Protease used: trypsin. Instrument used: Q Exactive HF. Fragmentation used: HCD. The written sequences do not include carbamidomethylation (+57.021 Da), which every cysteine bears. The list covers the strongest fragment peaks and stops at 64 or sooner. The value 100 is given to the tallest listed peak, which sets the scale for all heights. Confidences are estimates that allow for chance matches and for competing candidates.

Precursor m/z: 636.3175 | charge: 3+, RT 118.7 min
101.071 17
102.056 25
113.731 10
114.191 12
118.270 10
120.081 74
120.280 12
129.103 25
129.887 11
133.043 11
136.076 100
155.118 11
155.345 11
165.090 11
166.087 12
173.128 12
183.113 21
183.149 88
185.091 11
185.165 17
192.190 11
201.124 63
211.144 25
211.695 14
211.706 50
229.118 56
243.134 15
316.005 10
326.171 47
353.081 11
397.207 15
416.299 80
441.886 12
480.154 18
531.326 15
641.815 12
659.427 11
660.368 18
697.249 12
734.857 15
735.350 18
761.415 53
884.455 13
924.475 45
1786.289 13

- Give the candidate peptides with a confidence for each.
    IDPLDATQEYTEDLRK (0.99)

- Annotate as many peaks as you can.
  416.30 (y3) | 531.33 (y4) | 660.37 (y5) | 761.42 (y6) | 924.48 (y7) | 641.82 (y10 2+) | 734.86 (y12 2+) | 229.12 (b2) | 326.17 (b3) | 129.10 (y1-H2O) | 201.12 (a2) | 183.15 (internal PL-CO) | 211.14 (internal PL) | 397.21 (internal PLDA) | 101.07 (immonium Q) | 102.06 (immonium E) | 136.08 (immonium Y)